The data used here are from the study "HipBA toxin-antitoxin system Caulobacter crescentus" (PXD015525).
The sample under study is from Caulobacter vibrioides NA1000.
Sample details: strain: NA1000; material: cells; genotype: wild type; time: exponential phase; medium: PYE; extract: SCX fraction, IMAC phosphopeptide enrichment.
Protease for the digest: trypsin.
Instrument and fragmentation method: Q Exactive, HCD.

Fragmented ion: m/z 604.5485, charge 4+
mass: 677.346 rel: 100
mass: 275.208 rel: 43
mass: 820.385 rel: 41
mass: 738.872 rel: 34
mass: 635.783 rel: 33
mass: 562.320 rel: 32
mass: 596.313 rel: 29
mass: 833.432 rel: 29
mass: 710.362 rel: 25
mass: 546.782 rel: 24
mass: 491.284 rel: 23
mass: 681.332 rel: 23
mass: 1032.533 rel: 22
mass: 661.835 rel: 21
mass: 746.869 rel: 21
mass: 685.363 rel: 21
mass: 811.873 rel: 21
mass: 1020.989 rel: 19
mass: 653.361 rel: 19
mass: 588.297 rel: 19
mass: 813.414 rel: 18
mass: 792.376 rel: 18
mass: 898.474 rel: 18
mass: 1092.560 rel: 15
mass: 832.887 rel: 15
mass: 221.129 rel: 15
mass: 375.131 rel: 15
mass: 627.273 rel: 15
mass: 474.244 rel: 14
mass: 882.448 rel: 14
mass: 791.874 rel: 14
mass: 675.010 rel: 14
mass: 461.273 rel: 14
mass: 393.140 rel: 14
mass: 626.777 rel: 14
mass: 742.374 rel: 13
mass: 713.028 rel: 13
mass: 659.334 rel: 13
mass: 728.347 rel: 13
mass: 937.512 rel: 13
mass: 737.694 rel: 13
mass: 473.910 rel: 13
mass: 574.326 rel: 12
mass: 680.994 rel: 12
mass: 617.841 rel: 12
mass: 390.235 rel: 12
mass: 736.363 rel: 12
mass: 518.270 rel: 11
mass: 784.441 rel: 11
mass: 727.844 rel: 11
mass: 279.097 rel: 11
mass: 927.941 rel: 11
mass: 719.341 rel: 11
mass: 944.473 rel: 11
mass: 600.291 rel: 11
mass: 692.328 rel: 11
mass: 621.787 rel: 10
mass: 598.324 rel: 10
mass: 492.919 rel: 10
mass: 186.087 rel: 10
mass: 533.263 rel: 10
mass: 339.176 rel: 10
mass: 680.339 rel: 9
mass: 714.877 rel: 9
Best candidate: (+27.99)-YSNFLHGQSAHIAQGVDATDKK
P(correct): 0.85
Modified residues: formylation on the N-terminus; Elemental formula: C105H159N31O35; Mass error: +1.4 ppm; Matched intensity: 53%; Protein match: Methionine adenosyltransferase (metK, A0A0H3C5U2); Residues: 107-128; Precursor neutral mass: 2414.165 Da; Residues whose order the peaks leave open: Y1-S2, F4-L5, G7-H11
Assigned peaks: 275.21 = y2, 390.24 = y3, 491.28 = y4, 562.32 = y5, 677.35 = y6, 339.18 = y6++, 833.43 = y8, 1032.53 = y10, 813.41 = y16++, 588.30 = y17+++, 675.01 = y19+++, 713.03 = y20+++, 279.10 = b2, 393.14 = b3, 635.78 = b11++, 692.33 = b12++, 727.84 = b13++, 791.87 = b14++, 820.39 = b15++, 659.33 = y6-H2O, 944.47 = y9-NH3, 375.13 = b3-H2O, 626.78 = b11-H2O++, 627.27 = b11-NH3++, 811.87 = b15-NH3++, 600.29 = prec-NH3++++, 186.09 = int(GQ), 728.35 = b13++ isotope, 792.38 = b14++ isotope